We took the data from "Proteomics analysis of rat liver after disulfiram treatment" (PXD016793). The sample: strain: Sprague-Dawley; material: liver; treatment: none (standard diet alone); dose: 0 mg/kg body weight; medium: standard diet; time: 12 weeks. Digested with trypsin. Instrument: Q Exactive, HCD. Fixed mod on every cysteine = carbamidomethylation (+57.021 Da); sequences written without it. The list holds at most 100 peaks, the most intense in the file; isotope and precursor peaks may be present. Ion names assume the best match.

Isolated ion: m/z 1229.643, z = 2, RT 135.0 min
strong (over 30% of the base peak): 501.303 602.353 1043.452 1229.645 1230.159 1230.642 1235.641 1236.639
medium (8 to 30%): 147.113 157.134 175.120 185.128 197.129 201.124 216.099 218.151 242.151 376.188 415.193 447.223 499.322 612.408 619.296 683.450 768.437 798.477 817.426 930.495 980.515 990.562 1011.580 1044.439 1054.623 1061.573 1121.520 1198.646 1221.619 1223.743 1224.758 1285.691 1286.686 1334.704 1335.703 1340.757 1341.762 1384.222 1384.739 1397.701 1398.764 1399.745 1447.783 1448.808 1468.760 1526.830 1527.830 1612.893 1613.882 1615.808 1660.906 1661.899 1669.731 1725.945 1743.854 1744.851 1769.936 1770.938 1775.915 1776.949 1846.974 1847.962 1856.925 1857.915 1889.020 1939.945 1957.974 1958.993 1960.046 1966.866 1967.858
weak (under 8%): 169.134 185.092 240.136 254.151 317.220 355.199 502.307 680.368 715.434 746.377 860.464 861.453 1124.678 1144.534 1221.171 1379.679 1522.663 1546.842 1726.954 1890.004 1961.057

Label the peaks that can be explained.
| m/z | ion |
|---|---|
| 147.113 | y1 +K |
| 218.151 | y2 +A |
| 317.220 | y3 +V |
| 501.303 | y5 +PS |
| 602.353 | y6 +T |
| 715.434 | y7 +I |
| 990.562 | y9 +FQ |
| 1198.646 | y11 +HA |
| 1285.691 | y12 +S |
| 1398.764 | y13 +I |
| 1526.830 | y14 +Q |
| 1769.936 | y16 +GW |
| 185.128 | b2 +AI |
| 447.223 | b4 +FD |
| 746.377 | b7 +LEG |
| 1397.701 | b12 |
| 1615.808 | b14 +AF |
| 1743.854 | b15 +Q |
| 1856.925 | b16 +I |
| 1957.974 | b17 +T |
| 201.124 | y2-NH3 |
| 1379.679 | b12-H2O |
| 1939.945 | b17-H2O |
| 157.134 | a2 |
| 1229.645 | p++ |
| 355.199 | int. PSVA |
| 376.188 | int. IFD |
| 502.307 | y5 13C |
| 1286.686 | y12 13C |
| 1527.830 | y14 13C |
| 1744.851 | b15 13C |
| 1770.938 | y16 13C |
| 1857.915 | b16 13C |
| 1958.993 | b17 13C |

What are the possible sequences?
AIFDLEGWQISHAFQITPSVAK (confident, 99%)
Apparently also in the isolation window: KGTVLLADNVIVPGTPDFLAYVR [z=2] - y1 175.120, b5 499.322, b6 612.408, b7 683.450, y6 768.437, b8 798.477, y8 980.515, b10 1011.580, b12 1223.743, y11 1235.641, y12 1334.704, y15 1660.906, y17 1846.974, y18 1960.046